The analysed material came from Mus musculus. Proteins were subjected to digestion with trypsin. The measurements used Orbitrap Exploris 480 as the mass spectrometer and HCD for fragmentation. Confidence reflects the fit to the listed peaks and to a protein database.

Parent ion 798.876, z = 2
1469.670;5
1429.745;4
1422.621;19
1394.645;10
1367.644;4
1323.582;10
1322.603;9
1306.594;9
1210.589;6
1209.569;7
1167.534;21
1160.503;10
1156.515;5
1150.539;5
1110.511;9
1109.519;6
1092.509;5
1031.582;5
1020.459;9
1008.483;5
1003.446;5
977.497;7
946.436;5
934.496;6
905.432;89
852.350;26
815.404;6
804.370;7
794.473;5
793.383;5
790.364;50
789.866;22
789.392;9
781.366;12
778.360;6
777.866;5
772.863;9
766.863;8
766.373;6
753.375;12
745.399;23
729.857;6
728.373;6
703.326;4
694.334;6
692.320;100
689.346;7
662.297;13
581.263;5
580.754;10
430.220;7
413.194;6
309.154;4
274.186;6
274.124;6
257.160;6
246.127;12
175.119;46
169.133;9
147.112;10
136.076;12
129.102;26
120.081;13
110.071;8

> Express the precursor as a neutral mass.
1595.737 Da, from (m/z − 1.00728) × 2.

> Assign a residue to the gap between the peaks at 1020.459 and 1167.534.
That is a gap of 147.075, so it matches phenylalanine (F) (residue mass 147.068).

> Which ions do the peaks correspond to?
* 120.081 = imm. F
* 136.076 = imm. Y
* 175.119 = y1
* 246.127 = a2
* 257.160 = y2-NH3
* 274.124 = b2
* 274.186 = y2
* 309.154 = internal-PPN
* 413.194 = b3-NH3
* 430.220 = b3
* 580.754 = b9++
* 692.320 = b5
* 728.373 = y6-NH3
* 745.399 = y6
* 789.866 = precursor-H2O++
* 790.364 = precursor-NH3++
* 852.350 = b6
* 905.432 = y7
* 1003.446 = y8-NH3
* 1020.459 = y8
* 1160.503 = b9
* 1167.534 = y9
* 1306.594 = y10-NH3
* 1323.582 = b10
* 1394.645 = a11
* 1422.621 = b11

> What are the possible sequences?
C[+57.0215]LRFDC[+57.0215]PPNYVR
Reliability: firm

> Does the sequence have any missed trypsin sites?
1: after R3.

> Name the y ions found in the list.
y1, y2, y6, y7, y8 and y9.